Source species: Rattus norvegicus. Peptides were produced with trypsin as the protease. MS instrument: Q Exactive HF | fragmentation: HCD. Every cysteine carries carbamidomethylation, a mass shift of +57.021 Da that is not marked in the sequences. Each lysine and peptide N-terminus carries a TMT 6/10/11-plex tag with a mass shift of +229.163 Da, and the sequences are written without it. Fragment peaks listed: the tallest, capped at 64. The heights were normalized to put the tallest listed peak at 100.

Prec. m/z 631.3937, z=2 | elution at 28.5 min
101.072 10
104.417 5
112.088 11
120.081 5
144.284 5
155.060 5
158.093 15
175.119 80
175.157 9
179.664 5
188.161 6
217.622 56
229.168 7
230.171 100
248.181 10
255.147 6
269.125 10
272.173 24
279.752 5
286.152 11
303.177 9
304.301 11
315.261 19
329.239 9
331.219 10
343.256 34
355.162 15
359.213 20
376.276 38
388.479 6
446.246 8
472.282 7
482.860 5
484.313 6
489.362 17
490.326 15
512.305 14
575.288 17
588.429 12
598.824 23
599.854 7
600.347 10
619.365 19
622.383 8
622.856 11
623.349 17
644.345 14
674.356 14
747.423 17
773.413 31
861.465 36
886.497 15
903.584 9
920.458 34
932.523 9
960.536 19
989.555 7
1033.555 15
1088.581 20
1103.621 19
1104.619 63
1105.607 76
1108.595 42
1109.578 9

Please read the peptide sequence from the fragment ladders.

Neutral mass 1260.773 Da (precursor m/z 631.3937, 2+).

For the y series, read from the C-terminus and start from water plus a proton (19.018):
y1 376.276: +357.258 = K(+229.16)
y2 489.362: +113.086 = L/I
y3 588.429: +99.067 = V
Subtract the last y ion from the whole peptide (MH+): 673.35 = unidentified residues

We read the b series from the N-terminus, starting from a proton (1.007):
b1 359.213: +358.206 = E with the terminal +229.16
b2 446.246: +87.033 = S
b3 575.288: +129.042 = E
b4 674.356: +99.068 = V
MH+ less water exceeds the last b ion by 569.41, corresponding to unidentified residues

Spectrum assigned to ESEVVLK (calc. 1260.769 Da). These steps cannot tell L from I.

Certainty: near certain, 99%
Annotated peaks:
230.171,intact tag
331.219,a1
359.213,b1
376.276,y1
446.246,b2
489.362,y2
575.288,b3
588.429,y3
622.383,precursor-18(2+)
674.356,b4